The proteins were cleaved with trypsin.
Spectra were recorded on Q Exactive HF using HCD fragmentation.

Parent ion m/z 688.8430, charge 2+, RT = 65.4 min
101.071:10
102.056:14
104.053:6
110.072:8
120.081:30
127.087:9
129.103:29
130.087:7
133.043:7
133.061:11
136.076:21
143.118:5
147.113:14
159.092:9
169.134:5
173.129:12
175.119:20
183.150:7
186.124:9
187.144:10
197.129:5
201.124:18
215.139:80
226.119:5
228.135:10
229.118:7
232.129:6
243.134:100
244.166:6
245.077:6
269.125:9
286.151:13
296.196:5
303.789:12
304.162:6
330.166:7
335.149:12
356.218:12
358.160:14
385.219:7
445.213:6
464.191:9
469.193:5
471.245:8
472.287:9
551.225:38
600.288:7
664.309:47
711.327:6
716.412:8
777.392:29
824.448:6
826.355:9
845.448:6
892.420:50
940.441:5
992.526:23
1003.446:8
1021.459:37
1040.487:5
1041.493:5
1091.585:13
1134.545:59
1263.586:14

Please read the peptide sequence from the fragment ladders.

The precursor's neutral mass is 1375.671 Da, given m/z 688.8430 and charge 2+.

Starting from water plus a proton (19.018), the y series reads from the C-terminus:
y1 175.119: +156.101 = R
y2 335.149: +160.030 = C(+57.02)
y3 464.191: +129.042 = a gap consistent with E
y4 551.225: +87.034 = S
y5 664.309: +113.084 = L/I
y6 777.392: +113.083 = L/I
y7 892.420: +115.028 = D
y8 1021.459: +129.039 = E
y9 1134.545: +113.086 = L/I
y10 1263.586: +129.041 = E
What remains between the final y ion and the whole peptide (MH+)? 113.09 = L/I

In the b series, reading runs from the N-terminus and begins at a proton (1.007):
b2 243.134: +242.127 = a gap consistent with E + L/I, or K + N
b3 356.218: +113.084 = L/I
b5 600.288: +244.070 = a gap consistent with D + E, or M(+15.99) + P

Putting the steps together: LELEDLLS[129.042]C(cam)R. This is not a full sequence. Each L may be isoleucine.

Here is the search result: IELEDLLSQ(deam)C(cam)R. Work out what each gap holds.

129.042 Da is Q(deam), whose residues add up to 129.043.
Whole peptide: calculated 1375.665 Da, measured 1375.671.

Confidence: near certain, 99%
Assignments:
175.119 → y1
335.149 → y2
464.191 → y3
551.225 → y4
664.309 → y5
777.392 → y6
892.420 → y7
1021.459 → y8
1134.545 → y9
1263.586 → y10
243.134 → b2
356.218 → b3
600.288 → b5
1003.446 → y8-18
215.139 → a2
173.129 → int. LS-28
201.124 → int. LS
229.118 → int. DL
245.077 → int. ED
330.166 → int. LSQ(deam)
358.160 → int. LED
471.245 → int. LEDL
102.056 → imm. E
133.043 → imm. C(cam)